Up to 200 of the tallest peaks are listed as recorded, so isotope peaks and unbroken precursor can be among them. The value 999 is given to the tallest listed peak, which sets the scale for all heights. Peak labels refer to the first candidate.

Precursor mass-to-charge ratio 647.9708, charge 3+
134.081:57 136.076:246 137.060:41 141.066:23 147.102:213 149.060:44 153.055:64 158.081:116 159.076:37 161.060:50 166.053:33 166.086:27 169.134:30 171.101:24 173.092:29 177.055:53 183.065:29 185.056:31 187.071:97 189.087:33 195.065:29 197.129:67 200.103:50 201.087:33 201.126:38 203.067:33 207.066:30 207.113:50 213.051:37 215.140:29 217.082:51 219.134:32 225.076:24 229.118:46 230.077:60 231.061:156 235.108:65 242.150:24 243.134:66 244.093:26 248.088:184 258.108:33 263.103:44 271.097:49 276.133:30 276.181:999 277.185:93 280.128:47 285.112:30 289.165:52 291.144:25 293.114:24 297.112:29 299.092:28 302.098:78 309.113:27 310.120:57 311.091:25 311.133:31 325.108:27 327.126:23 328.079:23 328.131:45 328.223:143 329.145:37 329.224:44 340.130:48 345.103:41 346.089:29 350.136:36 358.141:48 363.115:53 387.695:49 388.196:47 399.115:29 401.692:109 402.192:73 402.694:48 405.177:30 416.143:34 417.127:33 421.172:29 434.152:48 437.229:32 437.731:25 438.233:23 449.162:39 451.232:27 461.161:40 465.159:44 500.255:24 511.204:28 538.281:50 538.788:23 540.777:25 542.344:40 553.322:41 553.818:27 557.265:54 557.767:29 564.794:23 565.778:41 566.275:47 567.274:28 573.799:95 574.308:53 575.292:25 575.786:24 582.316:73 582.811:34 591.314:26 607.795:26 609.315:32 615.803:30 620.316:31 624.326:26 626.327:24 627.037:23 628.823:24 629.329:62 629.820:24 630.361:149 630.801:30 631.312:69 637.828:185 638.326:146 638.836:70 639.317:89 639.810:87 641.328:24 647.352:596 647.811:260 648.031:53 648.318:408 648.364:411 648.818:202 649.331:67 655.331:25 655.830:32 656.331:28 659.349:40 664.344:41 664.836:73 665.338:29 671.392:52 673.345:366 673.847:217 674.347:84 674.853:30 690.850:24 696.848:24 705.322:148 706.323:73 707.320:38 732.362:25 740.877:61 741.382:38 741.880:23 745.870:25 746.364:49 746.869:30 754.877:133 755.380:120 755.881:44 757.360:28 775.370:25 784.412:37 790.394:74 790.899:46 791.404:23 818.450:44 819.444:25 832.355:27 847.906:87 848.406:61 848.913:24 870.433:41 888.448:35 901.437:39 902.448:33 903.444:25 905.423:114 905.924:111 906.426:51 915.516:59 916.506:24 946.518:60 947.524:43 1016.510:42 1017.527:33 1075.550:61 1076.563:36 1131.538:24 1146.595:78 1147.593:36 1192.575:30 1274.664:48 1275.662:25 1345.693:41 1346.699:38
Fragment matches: 248.088 y2 +DN; 363.115 y3 +D; 434.152 y4 +A; 542.344 b5; 671.392 b6 +E; 818.450 b7 +F; 946.518 b8 +Q; 1075.550 b9 +E; 538.281 b9^2; 1146.595 b10 +A; 573.799 b10^2; 1274.664 b11 +Q; 637.828 b11^2; 1345.693 b12 +A; 673.345 b12^2; 754.877 b13^2 +Y; 790.394 b14^2 +A; 847.906 b15^2 +D; 905.423 b16^2 +D; 230.077 y2-18; 231.061 y2-17; 345.103 y3-18; 346.089 y3-17; 416.143 y4-18; 417.127 y4-17; 564.794 b10-18^2; 628.823 b11-18^2; 664.344 b12-18^2; 664.836 b12-17^2; 745.870 b13-18^2; 746.364 b13-17^2; 302.098 int ADD; 311.133 int QEA-18; 329.145 int QEA; 350.136 int YAD; 405.177 int EFQ; 421.172 int AYAD; 465.159 int YADD; 136.076 immonium Y; 538.788 b9^2 M+1; 638.326 b11^2 M+1; 665.338 b12-17^2 M+1; 673.847 b12^2 M+1; 674.347 b12^2 M+2; 674.853 b12^2 M+3; 746.869 b13-17^2 M+1; 755.380 b13^2 M+1; 755.881 b13^2 M+2; 790.899 b14^2 M+1; 791.404 b14^2 M+2; 848.406 b15^2 M+1; 848.913 b15^2 M+2; 905.924 b16^2 M+1; 906.426 b16^2 M+2; 947.524 b8 M+1; 1147.593 b10 M+1; 1275.662 b11 M+1; 1346.699 b12 M+1
Best hit: SKRAVEFQEAQAYADDN - 99%
Modified residues: none; Formula: C82H124N24O31; Calculated monoisotopic mass: 1940.8864 Da; Precursor error: +2.1 ppm; Matched intensity: 32%; Cleavages seen: 12 of 16; Protein: Ras-related protein Rab-5C (RAB5C, P51148); Location: 140-156; Species: Homo sapiens

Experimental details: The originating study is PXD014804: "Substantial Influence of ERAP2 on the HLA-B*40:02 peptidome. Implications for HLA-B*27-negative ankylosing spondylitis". Organism(s): Homo sapiens. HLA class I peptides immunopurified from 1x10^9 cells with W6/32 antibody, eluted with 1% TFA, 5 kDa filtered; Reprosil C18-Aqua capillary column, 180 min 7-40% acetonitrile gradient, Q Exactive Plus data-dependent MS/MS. Recorded for this sample: strain: HMy2.C1R transfected with HLA-B*40:02; material: B lymphoblastoid cells; extract: HLA class I-bound peptides (W6/32 immunoaffinity, acid elution). The spectra come from peptides that were not subjected to protease digestion. The spectra were recorded with HCD fragmentation.